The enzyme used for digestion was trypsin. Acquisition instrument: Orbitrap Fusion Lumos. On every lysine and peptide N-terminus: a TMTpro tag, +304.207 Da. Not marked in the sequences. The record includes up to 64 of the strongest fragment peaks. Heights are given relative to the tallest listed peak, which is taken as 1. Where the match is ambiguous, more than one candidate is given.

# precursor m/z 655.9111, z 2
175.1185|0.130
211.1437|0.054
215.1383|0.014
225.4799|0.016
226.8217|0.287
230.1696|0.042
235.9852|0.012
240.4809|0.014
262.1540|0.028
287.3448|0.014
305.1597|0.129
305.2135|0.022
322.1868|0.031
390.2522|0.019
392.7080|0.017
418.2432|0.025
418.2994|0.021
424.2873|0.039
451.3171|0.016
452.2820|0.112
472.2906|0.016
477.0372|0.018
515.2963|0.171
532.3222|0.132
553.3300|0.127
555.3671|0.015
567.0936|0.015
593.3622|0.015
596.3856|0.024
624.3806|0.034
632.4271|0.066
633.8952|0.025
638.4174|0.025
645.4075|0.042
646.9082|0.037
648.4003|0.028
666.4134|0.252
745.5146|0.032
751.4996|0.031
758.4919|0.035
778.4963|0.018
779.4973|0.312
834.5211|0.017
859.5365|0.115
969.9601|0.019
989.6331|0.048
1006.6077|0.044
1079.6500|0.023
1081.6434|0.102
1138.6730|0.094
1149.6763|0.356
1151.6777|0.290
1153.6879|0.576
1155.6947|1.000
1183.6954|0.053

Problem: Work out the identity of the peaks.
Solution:
- 779.4973: b4
- 666.4134: b3
- 515.2963: y4-NH3
- 532.3222: y4
- 175.1185: y1
- 305.1597: y2-NH3
- 553.3300: b2
- 859.5365: y7
- 452.2820: b1
- 989.6331: b6
- 645.4075: y5
- 424.2873: a1
- 646.9082: prec-H2O²⁺
- 758.4919: y6
- 322.1868: y2
- 751.4996: a4
- 648.4003: b3-H2O
- 418.2432: y3-NH3
- 638.4174: a3
- 305.2135: cleaved tag

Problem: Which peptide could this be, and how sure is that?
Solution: FTLLPIFR (99%)

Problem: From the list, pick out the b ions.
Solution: b1, b2, b3, b4 and b6.

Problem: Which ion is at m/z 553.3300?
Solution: What appears at m/z 553.3300 is b2, namely the first 2 residues (FT), charge 1+.